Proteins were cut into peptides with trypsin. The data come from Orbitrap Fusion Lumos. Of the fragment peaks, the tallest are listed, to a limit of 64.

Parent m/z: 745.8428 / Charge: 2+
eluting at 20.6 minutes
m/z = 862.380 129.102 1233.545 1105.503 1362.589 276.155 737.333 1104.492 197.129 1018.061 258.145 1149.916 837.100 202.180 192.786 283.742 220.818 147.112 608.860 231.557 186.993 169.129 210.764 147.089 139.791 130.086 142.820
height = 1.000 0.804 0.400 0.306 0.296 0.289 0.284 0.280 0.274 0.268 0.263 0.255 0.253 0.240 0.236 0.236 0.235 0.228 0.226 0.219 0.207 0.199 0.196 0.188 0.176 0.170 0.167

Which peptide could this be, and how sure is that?
* KEEEIAEEQEEK (99%)

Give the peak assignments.
y1 = 147.112, y2 = 276.155, y7 = 862.380, y9 = 1104.492, y10 = 1233.545, y11 = 1362.589, b2 = 258.145, y1-H2O = 129.102, y1-NH3 = 130.086, p-NH3^2 = 737.333, y9 iso1 = 1105.503

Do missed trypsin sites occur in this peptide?
After K1; 1 in total.

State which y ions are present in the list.
y1, y2, y7, y9, y10 and y11.